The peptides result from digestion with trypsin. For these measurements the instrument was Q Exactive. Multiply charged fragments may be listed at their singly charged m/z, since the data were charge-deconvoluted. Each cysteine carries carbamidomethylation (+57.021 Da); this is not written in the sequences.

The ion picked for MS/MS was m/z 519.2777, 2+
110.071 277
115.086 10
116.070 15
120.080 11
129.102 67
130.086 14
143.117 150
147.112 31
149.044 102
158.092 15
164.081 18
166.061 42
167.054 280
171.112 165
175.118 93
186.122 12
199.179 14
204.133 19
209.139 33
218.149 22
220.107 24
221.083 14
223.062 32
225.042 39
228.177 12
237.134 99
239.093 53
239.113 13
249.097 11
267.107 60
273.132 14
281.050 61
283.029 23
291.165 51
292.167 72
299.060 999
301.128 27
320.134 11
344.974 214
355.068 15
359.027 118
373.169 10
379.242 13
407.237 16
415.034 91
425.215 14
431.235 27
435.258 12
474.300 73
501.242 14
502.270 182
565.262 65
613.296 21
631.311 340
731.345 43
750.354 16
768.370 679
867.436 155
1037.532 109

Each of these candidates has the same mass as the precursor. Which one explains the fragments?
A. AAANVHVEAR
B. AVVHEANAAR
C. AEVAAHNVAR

The answer is B.

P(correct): 99%
Fragment assignments: [(110.071, "imm H"), (143.117, "a2"), (158.092, "y1-NH3"), (171.112, "b2"), (175.118, "y1"), (209.139, "int VH-CO"), (237.134, "int VH"), (239.113, "int HE-CO"), (249.097, "int HE-H2O"), (267.107, "int HE"), (379.242, "a4"), (407.237, "b4"), (425.215, "y8-H2O++"), (431.235, "y4"), (502.270, "y5"), (613.296, "y6-H2O"), (631.311, "y6"), (750.354, "y7-H2O"), (768.370, "y7"), (867.436, "y8")]